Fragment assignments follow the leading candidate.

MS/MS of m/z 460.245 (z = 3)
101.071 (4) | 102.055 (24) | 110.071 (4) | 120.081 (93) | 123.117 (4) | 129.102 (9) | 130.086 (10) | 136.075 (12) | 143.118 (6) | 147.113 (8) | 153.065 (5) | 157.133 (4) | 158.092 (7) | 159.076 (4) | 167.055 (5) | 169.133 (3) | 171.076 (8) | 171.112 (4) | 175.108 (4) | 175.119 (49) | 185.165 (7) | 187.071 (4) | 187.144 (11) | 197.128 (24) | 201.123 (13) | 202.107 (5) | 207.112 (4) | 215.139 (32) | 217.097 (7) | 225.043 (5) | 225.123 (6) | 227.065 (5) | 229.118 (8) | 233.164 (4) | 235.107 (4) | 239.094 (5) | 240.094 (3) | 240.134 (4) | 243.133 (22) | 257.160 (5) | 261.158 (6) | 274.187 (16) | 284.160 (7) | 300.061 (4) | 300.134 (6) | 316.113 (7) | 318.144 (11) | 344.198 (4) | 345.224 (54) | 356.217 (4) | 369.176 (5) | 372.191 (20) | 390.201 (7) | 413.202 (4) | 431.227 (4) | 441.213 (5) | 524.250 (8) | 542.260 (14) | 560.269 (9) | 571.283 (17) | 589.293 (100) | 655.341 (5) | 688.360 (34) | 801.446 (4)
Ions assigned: y1+ +R at 175.119, y2+ +V at 274.187, y3+ +A at 345.224, y5+ +ED at 589.293, y6+ +V at 688.360, y7+ +L at 801.446, b2+ +EL at 243.133, b3+ +F at 390.201, y1-NH3+ at 158.092, y2-NH3+ at 257.160, y5-H2O+ at 571.283, b2-H2O+ at 225.123, b3-H2O+ at 372.191, b5-H2O+ at 560.269, a1+ at 102.055, a2+ at 215.139, internal AV-CO at 143.118, internal DA-CO at 159.076, internal AV at 171.112, internal DA at 187.071, internal VE-CO at 201.123, internal FS-CO at 207.112, internal FS-H2O at 217.097, internal VE at 229.118, internal LF-CO at 233.164, internal FS at 235.107, internal LF at 261.158, internal EDA at 316.113, immonium F at 120.081
Putative peptide: ELFSTLVEDAVR (99%)
Elemental formula: C61H99N15O21; Calculated mass: 1377.7140 Da; Share of listed intensity explained: 71%; Protein: Methylenetetrahydrofolate--tRNA-(uracil-5-)-methyltransferase TrmFO (trmFO, B5Y8G1); Organism: Coprothermobacter proteolyticus; Precursor neutral mass: 1377.713 Da; Order not fixed by the main ion series: E1-L2, S4-T5, E8-D9

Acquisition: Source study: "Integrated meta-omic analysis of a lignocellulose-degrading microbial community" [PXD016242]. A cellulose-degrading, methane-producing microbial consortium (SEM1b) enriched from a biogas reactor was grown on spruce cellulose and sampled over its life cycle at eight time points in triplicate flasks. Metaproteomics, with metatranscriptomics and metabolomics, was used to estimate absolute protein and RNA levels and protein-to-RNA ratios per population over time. Sample details: organism: SEM1b microbial consortium (Ruminiclostridium thermocellum, Coprothermobacter proteolyticus, Methanothermobacter thermautotrophicus and others); material: cells from culture; medium: spruce cellulose medium; time: 18 h. Digestion enzyme: trypsin. MS/MS on Q Exactive, fragmentation by HCD.